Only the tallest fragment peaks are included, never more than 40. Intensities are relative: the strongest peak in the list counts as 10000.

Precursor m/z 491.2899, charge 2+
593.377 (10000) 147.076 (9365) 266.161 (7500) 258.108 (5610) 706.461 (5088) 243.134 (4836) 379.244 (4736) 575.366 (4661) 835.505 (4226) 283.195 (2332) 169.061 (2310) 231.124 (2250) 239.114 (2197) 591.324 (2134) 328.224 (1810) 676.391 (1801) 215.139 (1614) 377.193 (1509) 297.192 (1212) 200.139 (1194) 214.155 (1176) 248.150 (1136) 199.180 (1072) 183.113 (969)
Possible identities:
  KHTLIIEGA | high, 95%
Calculated monoisotopic mass: 980.5655 Da | Mass error: -0.2 ppm | Cleavages seen: 4 of 8 | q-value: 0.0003 | Protein match: Myosin-binding protein C, slow-type (Mybpc1, A0A571BEN1) | Cleavage: one end was not made by the enzyme | Order not shown by the fragments: K1-H2, T3-I5, G8-A9
Ions assigned:
- y2, 147.076
- TL internal, 215.139
- HT internal, 239.114
- IE internal, 243.134
- b2-H2O, 248.150
- y3-H2O, 258.108
- b2, 266.161
- b5++, 297.192
- TLI internal, 328.224
- b5-H2O, 575.366
- b5, 593.377
- b6, 706.461
- b7, 835.505

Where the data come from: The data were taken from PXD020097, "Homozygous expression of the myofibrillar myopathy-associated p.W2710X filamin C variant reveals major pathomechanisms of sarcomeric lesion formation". Source species: Mus musculus. The sample: material: soleus muscle fiber sarcoplasm, laser-microdissected; extract: tryptic digest. Proteolytic enzyme: trypsin. The experiment used Q Exactive as its mass spectrometer.